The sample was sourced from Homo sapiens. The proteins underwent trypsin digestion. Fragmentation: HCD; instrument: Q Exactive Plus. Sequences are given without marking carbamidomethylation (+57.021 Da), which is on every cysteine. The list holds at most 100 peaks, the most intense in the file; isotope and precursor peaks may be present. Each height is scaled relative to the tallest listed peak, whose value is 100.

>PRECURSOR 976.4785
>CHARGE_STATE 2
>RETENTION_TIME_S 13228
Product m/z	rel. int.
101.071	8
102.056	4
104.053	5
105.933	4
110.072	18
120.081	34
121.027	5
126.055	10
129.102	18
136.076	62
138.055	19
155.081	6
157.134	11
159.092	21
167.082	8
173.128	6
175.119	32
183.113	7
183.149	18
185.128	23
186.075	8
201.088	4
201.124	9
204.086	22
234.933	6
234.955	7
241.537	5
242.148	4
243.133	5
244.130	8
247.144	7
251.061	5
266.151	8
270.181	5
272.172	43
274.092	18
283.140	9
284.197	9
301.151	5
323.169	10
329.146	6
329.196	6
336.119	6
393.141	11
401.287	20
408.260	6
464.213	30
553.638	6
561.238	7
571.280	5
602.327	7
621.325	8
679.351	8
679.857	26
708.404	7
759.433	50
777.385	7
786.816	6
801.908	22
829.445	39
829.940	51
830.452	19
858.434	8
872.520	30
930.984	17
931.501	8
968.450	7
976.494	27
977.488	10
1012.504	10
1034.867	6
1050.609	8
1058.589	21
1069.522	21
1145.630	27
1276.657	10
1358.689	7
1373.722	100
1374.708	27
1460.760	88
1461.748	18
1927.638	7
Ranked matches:
- YGDGVSPMSWIGSVDILR | 0.99
Modified residues: none
Share of listed intensity explained: 37%
Bond coverage: 11 of 17
From protein: Protein-glutamine gamma-glutamyltransferase 2 (TGM2, P21980)
Protein positions: 245-262
Neutral mass: 1950.942 Da
Ions assigned: y12 1373.722, y13 1460.760, imm. Y 136.076, y7 759.433, y1 175.119, y8 872.520, y10 1145.630, imm. W 159.092, y9 1058.589, y3 401.287, b4 393.141, y11 1276.657, internal GVS 244.130, b3 336.119, internal GDGV 329.146, imm. M 104.053